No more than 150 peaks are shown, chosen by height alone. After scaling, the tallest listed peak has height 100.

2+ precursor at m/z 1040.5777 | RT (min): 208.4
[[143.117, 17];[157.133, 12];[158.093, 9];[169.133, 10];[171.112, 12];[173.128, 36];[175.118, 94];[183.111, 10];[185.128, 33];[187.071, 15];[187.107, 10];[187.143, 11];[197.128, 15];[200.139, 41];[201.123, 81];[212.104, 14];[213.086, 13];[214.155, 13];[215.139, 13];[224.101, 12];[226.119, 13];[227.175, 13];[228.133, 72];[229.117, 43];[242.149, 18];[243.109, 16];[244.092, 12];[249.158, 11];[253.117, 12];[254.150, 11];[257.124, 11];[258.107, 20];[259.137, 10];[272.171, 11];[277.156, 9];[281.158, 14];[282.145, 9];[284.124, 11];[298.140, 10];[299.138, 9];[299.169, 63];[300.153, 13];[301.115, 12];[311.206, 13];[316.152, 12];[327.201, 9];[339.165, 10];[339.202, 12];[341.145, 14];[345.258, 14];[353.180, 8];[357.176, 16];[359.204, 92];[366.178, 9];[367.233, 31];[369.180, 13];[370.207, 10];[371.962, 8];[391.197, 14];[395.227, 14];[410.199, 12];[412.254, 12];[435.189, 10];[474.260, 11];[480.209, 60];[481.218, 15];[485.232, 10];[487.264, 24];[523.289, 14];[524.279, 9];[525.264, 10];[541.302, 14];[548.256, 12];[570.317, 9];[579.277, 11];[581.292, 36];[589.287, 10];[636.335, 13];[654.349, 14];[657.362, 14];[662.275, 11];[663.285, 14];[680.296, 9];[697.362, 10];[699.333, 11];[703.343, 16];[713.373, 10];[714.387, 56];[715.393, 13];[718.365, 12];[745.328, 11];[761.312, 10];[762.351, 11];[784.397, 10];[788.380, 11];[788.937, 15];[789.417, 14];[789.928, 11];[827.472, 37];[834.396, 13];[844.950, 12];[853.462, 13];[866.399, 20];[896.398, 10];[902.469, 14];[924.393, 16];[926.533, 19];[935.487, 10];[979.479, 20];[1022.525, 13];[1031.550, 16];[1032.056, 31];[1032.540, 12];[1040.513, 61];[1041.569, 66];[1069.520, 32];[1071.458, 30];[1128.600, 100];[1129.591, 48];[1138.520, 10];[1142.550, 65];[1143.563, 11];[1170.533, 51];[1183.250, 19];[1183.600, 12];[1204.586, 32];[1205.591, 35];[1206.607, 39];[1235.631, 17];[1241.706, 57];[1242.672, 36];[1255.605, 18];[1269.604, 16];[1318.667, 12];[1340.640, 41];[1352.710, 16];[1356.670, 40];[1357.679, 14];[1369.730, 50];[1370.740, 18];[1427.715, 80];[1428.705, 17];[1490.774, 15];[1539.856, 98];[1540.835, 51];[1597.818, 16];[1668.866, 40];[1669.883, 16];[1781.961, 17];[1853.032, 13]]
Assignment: no reliable match
Measured neutral mass: 2079.141 Da

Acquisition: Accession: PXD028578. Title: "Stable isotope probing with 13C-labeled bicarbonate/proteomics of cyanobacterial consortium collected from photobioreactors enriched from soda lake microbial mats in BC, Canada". The sample derives from Phormidium sp. OSCR. Recorded for this sample: material: cell pellet; treatment: 13C-bicarbonate (2% 13C); setting: stirred photobioreactor, 16:8 h light:dark. enzyme=trypsin. The measurements used Q Exactive as the mass spectrometer and HCD for fragmentation.